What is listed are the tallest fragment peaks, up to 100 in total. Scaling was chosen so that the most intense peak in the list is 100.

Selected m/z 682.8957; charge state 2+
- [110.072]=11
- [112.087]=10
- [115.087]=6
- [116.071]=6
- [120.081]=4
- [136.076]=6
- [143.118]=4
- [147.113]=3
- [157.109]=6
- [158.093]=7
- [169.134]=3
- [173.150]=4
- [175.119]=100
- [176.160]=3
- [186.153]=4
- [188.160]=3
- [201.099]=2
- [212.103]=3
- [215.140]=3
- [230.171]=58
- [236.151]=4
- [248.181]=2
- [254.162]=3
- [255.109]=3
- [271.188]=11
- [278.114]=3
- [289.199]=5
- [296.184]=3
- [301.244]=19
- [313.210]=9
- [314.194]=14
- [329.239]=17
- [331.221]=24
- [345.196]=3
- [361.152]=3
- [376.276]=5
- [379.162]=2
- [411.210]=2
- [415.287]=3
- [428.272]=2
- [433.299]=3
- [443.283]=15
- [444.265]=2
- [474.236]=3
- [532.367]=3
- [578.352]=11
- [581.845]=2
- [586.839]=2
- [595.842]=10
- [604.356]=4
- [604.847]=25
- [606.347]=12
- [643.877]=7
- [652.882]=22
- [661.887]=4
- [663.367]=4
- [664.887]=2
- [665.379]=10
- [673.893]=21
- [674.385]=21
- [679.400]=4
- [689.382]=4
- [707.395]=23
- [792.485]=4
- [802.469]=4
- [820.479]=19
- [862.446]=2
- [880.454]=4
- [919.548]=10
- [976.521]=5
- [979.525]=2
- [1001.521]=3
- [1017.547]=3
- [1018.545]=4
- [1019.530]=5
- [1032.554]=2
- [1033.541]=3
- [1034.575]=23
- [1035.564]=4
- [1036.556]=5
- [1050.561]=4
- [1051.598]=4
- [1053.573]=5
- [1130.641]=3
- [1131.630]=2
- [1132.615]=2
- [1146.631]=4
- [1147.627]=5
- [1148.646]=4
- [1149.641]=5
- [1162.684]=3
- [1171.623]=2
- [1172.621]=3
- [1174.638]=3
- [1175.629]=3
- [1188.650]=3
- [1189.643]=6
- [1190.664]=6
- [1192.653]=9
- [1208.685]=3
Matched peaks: 175.119 -> y1, 331.221 -> y2, 1036.556 -> y8, 329.239 -> b1, 443.283 -> b2, 606.347 -> b3, 707.395 -> b4, 820.479 -> b5, 919.548 -> b6, 1034.575 -> b7, 595.842 -> b8++, 157.109 -> y1-H2O, 158.093 -> y1-NH3, 313.210 -> y2-H2O, 314.194 -> y2-NH3, 1018.545 -> y8-H2O, 1019.530 -> y8-NH3, 689.382 -> b4-H2O, 802.469 -> b5-H2O, 1017.547 -> b7-NH3, 586.839 -> b8-H2O++, 301.244 -> a1, 415.287 -> a2, 578.352 -> a3, 679.400 -> a4, 792.485 -> a5, 673.893 -> p-H2O++, 674.385 -> p-NH3++, 215.140 -> int. TL, 278.114 -> int. NY, 361.152 -> int. NYT-H2O, 379.162 -> int. NYT, 112.087 -> imm. R-NH3, 136.076 -> imm. Y, 230.171 -> intact tag
Peptide candidates:
- [TMT6plex]-VNYTLVDRR, 99%
Mods: a TMT 6/10/11-plex tag on the N-terminus
Chemical formula: C57[13C]4H102N17[15N]O17
Calculated monoisotopic mass: 1363.7775 Da
Error: -0.5 ppm
Intensity explained: 62%
Backbone bonds with an ion: 8 of 8
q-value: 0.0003
Protein: UDP-glucose 4-epimerase (Gale, Q9W0P5)
Residues: 295-303
Species: Drosophila melanogaster
Observed mass: 1363.777 Da

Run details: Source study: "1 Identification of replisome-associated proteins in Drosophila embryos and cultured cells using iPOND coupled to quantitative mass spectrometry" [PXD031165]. Biological source: Drosophila melanogaster. Conditions of this sample: extract: iPOND streptavidin pull-down of EdU-labelled nascent chromatin; multiplexed conditions: EdU pulse and thymidine chase replicates. Digested with trypsin. The fragmentation method was HCD.